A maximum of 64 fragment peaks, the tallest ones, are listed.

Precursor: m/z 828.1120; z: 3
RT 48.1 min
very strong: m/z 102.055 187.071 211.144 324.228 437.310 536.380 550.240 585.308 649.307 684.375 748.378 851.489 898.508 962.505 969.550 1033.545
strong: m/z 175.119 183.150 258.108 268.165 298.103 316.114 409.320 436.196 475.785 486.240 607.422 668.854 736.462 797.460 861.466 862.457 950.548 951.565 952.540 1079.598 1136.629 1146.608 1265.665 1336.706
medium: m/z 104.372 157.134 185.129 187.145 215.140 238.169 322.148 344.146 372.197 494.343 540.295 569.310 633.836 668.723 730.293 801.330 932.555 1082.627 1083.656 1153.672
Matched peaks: 102.055 = Imm-E, 157.134 = internal-AL-CO, 175.119 = y1, 183.150 = a2, 185.129 = internal-AL, 187.071 = internal-EG, 187.145 = internal-TL-CO, 211.144 = b2, 215.140 = internal-TL, 258.108 = internal-GEA, 298.103 = internal-AED-H2O, 316.114 = internal-AED, 322.148 = y2, 324.228 = b3, 344.146 = internal-EDV, 372.197 = y3-CH4SO, 409.320 = a4, 436.196 = y3, 437.310 = b4, 486.240 = y4-CH4SO, 536.380 = b5, 550.240 = y4, 585.308 = y5-CH4SO, 607.422 = b6, 649.307 = y5, 684.375 = y6-CH4SO, 736.462 = b7, 748.378 = y6, 797.460 = y7-CH4SO, 851.489 = b8, 861.466 = y7, 898.508 = y8-CH4SO, 932.555 = b9-H2O, 950.548 = b9, 962.505 = y8, 969.550 = y9-CH4SO, 1033.545 = y9, 1079.598 = b10, 1082.627 = y10-CH4SO, 1136.629 = b11, 1146.608 = y10, 1153.672 = y11-CH4SO, 1265.665 = b12, 1336.706 = b13
Call: PLLIVAEDVEGEALATLVVNNM[Oxidation]R - high
Chemical formula: C108H184N28O36S
Theoretical neutral mass: 2481.3149 Da
Precursor mass error: -0.3 ppm
Share of listed intensity explained: 87%
Bond coverage: 21 of 22

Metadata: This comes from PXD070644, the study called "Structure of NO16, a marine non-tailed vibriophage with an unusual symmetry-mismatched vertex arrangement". Species in the dataset: Vibrio anguillarum and Elsinorevirus NO16. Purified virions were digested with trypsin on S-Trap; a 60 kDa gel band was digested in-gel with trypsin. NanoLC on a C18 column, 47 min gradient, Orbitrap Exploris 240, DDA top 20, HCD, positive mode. Conditions of this sample: material: SDS-PAGE gel band (60 kDa) of purified phage preparation; extract: in-gel trypsin digestion. Proteins were subjected to digestion with trypsin. Recorded with HCD fragmentation (instrument: Orbitrap Exploris 240).